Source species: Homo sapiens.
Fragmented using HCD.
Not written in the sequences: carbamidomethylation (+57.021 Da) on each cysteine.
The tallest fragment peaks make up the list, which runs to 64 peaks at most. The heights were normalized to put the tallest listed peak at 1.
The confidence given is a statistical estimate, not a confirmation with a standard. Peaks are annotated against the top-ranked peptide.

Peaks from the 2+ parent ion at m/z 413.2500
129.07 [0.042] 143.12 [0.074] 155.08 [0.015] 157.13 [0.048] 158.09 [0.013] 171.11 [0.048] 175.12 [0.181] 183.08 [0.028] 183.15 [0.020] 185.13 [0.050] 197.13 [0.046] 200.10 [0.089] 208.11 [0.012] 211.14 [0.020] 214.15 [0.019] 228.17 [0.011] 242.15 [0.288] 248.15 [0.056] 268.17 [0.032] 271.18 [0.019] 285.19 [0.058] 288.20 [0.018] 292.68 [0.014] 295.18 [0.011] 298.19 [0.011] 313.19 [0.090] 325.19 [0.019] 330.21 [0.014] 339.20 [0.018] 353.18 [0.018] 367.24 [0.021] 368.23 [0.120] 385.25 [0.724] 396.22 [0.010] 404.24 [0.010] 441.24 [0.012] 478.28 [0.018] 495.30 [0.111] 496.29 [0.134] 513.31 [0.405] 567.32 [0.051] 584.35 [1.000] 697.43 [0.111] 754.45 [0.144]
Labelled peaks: 175.12 (y1) | 288.20 (y2) | 385.25 (y3) | 513.31 (y4) | 584.35 (y5) | 292.68 (y5++) | 697.43 (y6) | 754.45 (y7) | 129.07 (b2) | 242.15 (b3) | 313.19 (b4) | 441.24 (b5) | 158.09 (y1-NH3) | 271.18 (y2-NH3) | 367.24 (y3-H2O) | 368.23 (y3-NH3) | 495.30 (y4-H2O) | 496.29 (y4-NH3) | 567.32 (y5-NH3) | 295.18 (b4-H2O) | 214.15 (a3) | 285.19 (a4) | 404.24 (precursor-H2O++) | 143.12 (internal GL-CO) | 157.13 (internal LA-CO) | 171.11 (internal GL) | 183.15 (internal PL-CO) | 185.13 (internal LA) | 200.10 (internal AQ) | 211.14 (internal PL) | 339.20 (internal QPL)
Interpretation: AGLAQPLR - 99%
Modified residues: none; Molecular formula: C36H64N12O10; Theoretical neutral mass: 824.4868 Da; Error: -1.7 ppm; Matched intensity: 93%; Neutral mass: 824.485 Da; Stretches of unproven order: none